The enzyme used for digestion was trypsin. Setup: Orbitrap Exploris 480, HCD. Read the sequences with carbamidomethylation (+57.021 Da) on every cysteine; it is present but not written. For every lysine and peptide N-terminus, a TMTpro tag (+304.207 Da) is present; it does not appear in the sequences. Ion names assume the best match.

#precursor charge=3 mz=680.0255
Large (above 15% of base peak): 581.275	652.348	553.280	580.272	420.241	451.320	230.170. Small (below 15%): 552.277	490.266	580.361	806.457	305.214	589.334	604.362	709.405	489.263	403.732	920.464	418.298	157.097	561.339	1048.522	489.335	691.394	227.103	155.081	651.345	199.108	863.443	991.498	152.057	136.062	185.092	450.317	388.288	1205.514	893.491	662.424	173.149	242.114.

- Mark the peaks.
  451.320 = y1+ | 580.361 = y2+ | 806.457 = y4+ | 305.214 = intact tag | 604.362 = b3+ | 709.405 = y3+ | 403.732 = y4++ | 920.464 = b7+ | 418.298 = b1+ | 1048.522 = b9+ | 489.335 = b2+ | 691.394 = b4+ | 863.443 = b6+ | 991.498 = b8+ | 893.491 = y5+ | 242.114 = internal GPS

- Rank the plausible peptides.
  LADSGDGAGPSPEEK (very strong, 99%)